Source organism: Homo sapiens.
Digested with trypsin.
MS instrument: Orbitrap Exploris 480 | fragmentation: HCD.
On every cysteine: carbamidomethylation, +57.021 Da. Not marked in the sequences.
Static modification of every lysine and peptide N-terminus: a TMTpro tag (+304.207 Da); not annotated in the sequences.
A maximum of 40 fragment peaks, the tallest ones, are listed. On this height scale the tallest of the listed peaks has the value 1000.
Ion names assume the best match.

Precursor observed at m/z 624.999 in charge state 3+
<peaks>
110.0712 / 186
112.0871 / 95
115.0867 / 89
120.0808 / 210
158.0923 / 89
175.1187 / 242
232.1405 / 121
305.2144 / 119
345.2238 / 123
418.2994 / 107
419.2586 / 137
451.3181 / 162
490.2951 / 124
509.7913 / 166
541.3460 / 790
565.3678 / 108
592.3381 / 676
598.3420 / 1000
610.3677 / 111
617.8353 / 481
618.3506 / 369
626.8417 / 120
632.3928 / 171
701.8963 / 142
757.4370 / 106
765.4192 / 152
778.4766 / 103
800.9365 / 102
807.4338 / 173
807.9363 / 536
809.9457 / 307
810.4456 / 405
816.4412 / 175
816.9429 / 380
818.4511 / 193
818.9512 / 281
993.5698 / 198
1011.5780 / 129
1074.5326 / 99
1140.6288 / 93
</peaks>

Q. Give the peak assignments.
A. y(1) at 175.1187, y(2) at 232.1405, y(3) at 345.2238, y(5) at 541.3460, b(1) at 419.2586, b(2) at 490.2951, b(3) at 618.3506, b(4) at 765.4192, b(6)++ at 509.7913, y(1)-NH3 at 158.0923, y(6)-H3PO4 at 610.3677, y(7)-H3PO4 at 757.4370, b(8)-H3PO4++ at 617.8353, parent-H3PO4+++ at 592.3381, imm(R-NH3) at 112.0871, imm(F) at 120.0808, cleaved tag at 305.2144

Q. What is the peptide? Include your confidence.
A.
* NAQFPRFS[Phospho]PVLGR 99%